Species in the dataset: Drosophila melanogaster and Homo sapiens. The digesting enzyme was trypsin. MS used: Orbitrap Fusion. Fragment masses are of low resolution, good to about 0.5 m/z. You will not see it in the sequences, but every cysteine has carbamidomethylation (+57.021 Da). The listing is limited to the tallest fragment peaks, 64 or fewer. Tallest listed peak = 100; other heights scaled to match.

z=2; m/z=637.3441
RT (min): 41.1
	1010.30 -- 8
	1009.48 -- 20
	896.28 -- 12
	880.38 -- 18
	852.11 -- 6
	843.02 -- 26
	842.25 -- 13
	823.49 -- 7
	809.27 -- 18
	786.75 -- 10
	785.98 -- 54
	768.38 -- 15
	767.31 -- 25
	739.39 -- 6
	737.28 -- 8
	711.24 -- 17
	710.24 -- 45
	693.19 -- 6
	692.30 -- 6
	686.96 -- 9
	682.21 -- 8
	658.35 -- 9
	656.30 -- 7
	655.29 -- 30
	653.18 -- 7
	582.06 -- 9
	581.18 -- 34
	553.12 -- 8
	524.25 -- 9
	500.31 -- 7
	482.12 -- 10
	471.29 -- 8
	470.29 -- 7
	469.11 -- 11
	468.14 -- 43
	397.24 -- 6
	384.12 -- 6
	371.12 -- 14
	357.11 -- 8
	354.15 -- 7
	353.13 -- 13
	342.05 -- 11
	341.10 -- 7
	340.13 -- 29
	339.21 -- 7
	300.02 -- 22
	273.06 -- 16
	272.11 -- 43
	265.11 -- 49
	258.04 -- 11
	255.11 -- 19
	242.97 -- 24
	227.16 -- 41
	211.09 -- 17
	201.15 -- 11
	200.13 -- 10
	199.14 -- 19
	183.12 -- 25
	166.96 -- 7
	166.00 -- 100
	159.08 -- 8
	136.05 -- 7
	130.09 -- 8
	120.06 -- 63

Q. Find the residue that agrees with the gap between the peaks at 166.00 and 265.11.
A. For a gap of 99.11, the match is valine (V), with residue mass 99.07.

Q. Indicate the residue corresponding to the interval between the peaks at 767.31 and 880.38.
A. Between the peaks lies a gap of 113.07, matching leucine or isoleucine (L/I), for which the residue mass is 113.08.

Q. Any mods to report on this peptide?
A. None.

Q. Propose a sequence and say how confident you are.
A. WLPIEQLEVF, 0.99

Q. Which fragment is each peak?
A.
y_1	166.00
F immonium	120.06
y_2	265.11
a_2	272.11
b_6	767.31
b_2	300.02
b_8	1009.48
b_7	880.38
b_6+i	768.38
b_8+i	1010.30
b_3	397.24
a_6	739.39

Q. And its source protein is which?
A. tRNA selenocysteine-associated protein 1 (Secp43, Q8SXG7, Drosophila melanogaster), residues 327 to 336.

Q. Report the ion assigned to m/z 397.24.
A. Identity of m/z 397.24: b_3 - the first 3 residues (WLP), charge 1+.